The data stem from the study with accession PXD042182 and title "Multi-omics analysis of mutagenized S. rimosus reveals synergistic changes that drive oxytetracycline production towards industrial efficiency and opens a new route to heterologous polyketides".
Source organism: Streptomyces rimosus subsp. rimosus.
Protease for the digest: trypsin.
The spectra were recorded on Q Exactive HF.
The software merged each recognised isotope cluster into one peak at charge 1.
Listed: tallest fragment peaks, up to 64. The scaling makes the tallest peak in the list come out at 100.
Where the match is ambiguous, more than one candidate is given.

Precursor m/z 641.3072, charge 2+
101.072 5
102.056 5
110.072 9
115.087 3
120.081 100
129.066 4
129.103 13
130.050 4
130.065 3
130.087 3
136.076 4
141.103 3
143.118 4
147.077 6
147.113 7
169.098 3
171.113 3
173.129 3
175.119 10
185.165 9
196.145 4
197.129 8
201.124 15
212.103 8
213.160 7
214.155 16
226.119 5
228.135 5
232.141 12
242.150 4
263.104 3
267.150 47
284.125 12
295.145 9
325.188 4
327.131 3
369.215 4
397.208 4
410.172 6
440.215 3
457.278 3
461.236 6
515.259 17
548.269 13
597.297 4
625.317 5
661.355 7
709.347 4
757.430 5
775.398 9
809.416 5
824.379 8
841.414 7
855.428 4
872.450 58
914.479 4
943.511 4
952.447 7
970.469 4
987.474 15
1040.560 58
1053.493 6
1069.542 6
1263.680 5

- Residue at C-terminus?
  The residue is lysine (K).

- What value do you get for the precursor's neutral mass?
  First m/z − 1.00728, then × 2: 1280.600 Da.

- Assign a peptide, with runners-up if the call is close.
  1) FFDPNLSNAEK (confident)

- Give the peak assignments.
  147.113 [y1+]; 461.236 [y4+]; 548.269 [y5+]; 661.355 [y6+]; 775.398 [y7+]; 872.450 [y8+]; 987.474 [y9+]; 295.145 [b2+]; 410.172 [b3+]; 129.103 [y1-H2O+]; 130.087 [y1-NH3+]; 855.428 [y8-NH3+]; 267.150 [a2+]; 173.129 [int(LS-CO)]; 201.124 [int(LS)]; 212.103 [int(PN)]; 228.135 [int(NL)]; 263.104 [int(FD)]; 325.188 [int(PNL)]; 327.131 [int(DPN)]; 440.215 [int(DPNL)]; 597.297 [int(PNLSNA)]; 102.056 [immonium E]; 120.081 [immonium F]